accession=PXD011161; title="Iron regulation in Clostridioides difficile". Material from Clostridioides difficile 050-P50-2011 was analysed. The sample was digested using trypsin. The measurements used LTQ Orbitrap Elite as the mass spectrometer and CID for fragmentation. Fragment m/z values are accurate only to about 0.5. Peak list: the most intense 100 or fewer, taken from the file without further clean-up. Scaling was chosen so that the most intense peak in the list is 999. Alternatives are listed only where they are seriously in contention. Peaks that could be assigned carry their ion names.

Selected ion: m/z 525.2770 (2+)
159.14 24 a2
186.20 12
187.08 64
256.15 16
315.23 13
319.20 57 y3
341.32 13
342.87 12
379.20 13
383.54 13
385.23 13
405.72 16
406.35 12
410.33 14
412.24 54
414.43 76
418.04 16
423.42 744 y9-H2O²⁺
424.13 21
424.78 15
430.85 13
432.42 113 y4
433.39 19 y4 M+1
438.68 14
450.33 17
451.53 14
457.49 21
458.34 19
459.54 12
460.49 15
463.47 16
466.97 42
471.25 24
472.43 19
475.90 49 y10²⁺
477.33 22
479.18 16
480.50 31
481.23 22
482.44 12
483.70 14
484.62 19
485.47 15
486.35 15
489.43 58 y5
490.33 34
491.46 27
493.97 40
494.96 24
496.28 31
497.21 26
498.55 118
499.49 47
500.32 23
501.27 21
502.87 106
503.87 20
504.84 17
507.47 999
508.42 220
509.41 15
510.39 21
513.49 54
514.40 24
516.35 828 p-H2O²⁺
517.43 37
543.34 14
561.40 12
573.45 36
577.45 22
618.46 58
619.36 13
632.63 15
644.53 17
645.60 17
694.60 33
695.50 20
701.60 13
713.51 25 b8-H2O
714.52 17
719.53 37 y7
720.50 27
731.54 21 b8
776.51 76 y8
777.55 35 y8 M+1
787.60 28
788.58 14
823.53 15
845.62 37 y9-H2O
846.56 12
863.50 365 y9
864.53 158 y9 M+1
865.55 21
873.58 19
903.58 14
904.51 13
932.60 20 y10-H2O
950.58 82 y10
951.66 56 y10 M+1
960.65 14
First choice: VSSGTEGIATK
Confidence: 0.99
PTMs: none; Calculated mass: 1048.5401 Da; Share of listed intensity explained: 47%; Backbone bonds with an ion: 7 of 10; Observed mass: 1048.539 Da; Order not shown by the fragments: T5-E6, A9-K11